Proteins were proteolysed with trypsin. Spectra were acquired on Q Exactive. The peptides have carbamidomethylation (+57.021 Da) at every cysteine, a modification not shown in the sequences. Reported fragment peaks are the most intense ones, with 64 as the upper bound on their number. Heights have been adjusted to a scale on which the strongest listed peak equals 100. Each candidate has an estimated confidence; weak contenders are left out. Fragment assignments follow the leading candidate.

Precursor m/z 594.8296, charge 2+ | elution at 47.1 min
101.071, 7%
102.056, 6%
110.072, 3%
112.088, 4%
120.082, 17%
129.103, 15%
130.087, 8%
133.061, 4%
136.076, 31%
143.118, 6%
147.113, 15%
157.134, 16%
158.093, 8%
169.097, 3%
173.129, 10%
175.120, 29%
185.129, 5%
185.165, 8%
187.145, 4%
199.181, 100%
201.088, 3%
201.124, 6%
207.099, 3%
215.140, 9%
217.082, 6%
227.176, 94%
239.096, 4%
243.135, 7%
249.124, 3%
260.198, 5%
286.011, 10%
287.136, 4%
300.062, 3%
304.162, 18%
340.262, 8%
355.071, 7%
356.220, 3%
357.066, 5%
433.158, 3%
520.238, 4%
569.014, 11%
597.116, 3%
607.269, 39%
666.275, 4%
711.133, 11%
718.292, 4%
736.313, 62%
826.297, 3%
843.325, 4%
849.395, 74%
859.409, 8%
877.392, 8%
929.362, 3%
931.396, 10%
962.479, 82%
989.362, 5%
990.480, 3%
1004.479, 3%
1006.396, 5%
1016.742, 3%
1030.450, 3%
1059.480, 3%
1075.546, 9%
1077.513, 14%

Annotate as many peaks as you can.
175.120 -> y1 +R, 304.162 -> y2 +E, 520.238 -> y4 +SE, 607.269 -> y5 +S, 736.313 -> y6 +E, 849.395 -> y7 +L, 962.479 -> y8 +L, 227.176 -> b2 +IL, 340.262 -> b3 +L, 158.093 -> y1-NH3, 287.136 -> y2-NH3, 199.181 -> a2, 215.140 -> int(LE-CO), 217.082 -> int(ES), 243.135 -> int(LE), 356.220 -> int(LLE), 433.158 -> int(ESSE), 102.056 -> E immonium, 112.088 -> R-NH3 immonium

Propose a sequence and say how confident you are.
ILLLESSEER
Confidence: 99%

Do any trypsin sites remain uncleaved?
Missed cleavages: none.

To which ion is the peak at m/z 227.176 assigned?
Ion: b2. m/z: 227.176. Corresponds to the first 2 residues (IL), charge 1+.

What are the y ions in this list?
y1, y2, y4, y5, y6, y7 and y8.